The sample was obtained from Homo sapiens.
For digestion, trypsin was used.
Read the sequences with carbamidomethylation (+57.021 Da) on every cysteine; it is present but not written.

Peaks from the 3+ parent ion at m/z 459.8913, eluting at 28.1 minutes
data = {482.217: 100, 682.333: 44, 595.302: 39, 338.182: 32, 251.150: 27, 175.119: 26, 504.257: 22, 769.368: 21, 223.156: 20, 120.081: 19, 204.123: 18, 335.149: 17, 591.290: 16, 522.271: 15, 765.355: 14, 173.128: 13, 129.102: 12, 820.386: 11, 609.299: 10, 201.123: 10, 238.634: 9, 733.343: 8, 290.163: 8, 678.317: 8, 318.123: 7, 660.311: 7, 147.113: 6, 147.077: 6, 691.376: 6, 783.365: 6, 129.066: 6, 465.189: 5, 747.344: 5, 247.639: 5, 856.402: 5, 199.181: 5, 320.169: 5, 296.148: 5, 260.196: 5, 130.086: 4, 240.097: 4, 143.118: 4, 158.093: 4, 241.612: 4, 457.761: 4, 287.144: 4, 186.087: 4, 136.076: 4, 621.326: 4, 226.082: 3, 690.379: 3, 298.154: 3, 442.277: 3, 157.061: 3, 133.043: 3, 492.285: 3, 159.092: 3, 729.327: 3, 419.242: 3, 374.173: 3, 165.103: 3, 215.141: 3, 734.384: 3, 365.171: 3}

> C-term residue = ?
Arginine, i.e. R.

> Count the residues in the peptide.
12 residues in total.

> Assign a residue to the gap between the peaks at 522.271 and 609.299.
A gap of 87.028 fits serine (S), residue mass 87.032.

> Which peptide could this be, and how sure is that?
HISPSSSSLFCR - confident, 99%

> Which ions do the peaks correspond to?
120.081,F immonium
133.043,C(cam) immonium
158.093,y1-NH3
173.128,IS-CO internal
175.119,y1
201.123,IS internal
223.156,a2
241.612,y3^2
251.150,b2
296.148,b6-H2O^2
298.154,y4^2
318.123,y2-NH3
320.169,b3-H2O
335.149,y2
338.182,b3
465.189,y3-NH3
482.217,y3
504.257,b5-H2O
522.271,b5
591.290,b6-H2O
595.302,y4
609.299,b6
678.317,b7-H2O
682.333,y5
765.355,b8-H2O
769.368,y6
783.365,b8
856.402,y7

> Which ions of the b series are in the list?
b2, b3, b5, b6 and b8.